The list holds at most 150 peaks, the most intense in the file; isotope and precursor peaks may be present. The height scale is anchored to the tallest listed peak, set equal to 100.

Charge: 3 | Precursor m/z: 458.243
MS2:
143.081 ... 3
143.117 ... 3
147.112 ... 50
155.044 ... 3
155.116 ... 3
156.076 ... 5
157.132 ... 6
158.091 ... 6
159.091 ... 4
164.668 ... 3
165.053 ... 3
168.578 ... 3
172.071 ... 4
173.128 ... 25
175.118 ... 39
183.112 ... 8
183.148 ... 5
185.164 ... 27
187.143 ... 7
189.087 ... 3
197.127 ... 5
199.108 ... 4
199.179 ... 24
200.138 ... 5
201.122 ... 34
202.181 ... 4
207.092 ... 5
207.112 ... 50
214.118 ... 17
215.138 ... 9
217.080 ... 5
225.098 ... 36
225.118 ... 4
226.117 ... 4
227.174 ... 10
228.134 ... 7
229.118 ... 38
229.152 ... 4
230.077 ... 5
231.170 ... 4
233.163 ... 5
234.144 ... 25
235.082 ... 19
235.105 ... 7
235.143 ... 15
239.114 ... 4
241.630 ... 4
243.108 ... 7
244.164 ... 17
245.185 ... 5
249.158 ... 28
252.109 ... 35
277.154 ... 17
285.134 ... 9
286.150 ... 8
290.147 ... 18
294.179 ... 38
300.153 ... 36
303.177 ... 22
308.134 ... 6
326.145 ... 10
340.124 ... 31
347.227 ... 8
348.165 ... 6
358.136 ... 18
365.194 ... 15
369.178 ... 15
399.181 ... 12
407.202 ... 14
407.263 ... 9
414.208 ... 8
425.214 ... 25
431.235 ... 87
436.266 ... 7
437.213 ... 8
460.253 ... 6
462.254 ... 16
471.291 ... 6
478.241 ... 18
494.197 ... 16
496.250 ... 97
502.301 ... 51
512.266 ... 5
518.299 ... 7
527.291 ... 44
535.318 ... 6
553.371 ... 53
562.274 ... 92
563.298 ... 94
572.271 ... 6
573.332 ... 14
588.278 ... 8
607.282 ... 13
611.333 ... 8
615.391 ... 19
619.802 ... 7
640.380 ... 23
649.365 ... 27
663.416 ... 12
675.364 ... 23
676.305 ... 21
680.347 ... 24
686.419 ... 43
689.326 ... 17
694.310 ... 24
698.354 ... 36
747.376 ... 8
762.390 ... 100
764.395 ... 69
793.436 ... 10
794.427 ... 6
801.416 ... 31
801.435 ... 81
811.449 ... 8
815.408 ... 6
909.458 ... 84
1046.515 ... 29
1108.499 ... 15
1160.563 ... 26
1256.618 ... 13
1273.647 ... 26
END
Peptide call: VLNHFSIMQQR (secure)
Molecular formula: C60H97N19O16S
Monoisotopic mass: 1371.7081 Da
Matched intensity: 29%
Bond coverage: 10 of 10
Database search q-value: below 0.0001
Protein: General transcription factor IIF subunit 1 (GTF2F1, P35269)
Explained peaks:
- 158.091: y1-NH3
- 175.118: y1
- 185.164: a2
- 286.150: y2-NH3
- 303.177: y2
- 365.194: internal LNH
- 414.208: y3-NH3
- 431.235: y3
- 562.274: y4
- 572.271: y9-NH3^2
- 611.333: b5
- 675.364: y5
- 680.347: b6-H2O
- 698.354: b6
- 762.390: y6
- 793.436: b7-H2O
- 811.449: b7
- 909.458: y7
- 1046.515: y8
- 1160.563: y9
- 1256.618: y10-NH3
- 1273.647: y10

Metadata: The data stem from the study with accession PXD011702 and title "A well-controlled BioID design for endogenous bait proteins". Organism of origin: Homo sapiens. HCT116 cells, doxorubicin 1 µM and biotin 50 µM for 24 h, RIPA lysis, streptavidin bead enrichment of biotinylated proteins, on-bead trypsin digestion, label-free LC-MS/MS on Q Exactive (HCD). Conditions of this sample: strain: HCT116; material: cells; treatment: doxorubicin and biotin; dose: doxorubicin 1 µM; biotin 50 µM; time: 24 h; medium: McCoy's 5A with dialyzed FBS; extract: streptavidin enrichment of biotinylated proteins. Digestion was done with trypsin. The instrument used was Q Exactive. Fragments with a clear isotope pattern were recalculated as singly charged ions.